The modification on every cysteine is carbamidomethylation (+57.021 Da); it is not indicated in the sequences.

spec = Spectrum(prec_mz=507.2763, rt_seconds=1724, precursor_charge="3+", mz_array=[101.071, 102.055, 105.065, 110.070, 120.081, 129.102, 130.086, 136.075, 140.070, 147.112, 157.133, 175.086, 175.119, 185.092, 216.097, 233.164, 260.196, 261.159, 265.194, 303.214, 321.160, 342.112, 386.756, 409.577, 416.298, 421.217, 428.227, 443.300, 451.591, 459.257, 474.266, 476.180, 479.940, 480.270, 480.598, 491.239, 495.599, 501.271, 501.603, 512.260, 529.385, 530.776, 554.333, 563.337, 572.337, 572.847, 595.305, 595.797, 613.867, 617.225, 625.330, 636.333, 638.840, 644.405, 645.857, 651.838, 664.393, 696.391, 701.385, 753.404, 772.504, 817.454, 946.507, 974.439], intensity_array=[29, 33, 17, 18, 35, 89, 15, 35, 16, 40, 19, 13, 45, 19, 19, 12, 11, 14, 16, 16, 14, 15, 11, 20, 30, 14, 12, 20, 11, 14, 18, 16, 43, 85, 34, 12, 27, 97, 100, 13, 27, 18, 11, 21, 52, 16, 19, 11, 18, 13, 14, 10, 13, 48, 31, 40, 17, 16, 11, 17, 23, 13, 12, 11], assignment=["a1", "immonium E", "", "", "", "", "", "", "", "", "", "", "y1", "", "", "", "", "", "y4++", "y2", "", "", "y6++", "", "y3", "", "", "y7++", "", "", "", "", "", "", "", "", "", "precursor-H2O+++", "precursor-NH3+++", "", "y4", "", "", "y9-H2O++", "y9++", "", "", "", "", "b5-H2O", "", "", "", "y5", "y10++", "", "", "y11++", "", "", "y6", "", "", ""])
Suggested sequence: QTM[Oxidation]EELKDLLKR
Estimated confidence: 99%
Close rivals: nothing close
Modifications: oxidation on M3
Bonds covered: 10 of 11
From protein: Hepatocyte growth factor-regulated tyrosine kinase substrate (HGS, O14964)
Neutral mass: 1518.807 Da
Order taken from the database: none

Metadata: The sample comes from Homo sapiens. Proteolysis was carried out with trypsin. Which fragmentation method? HCD.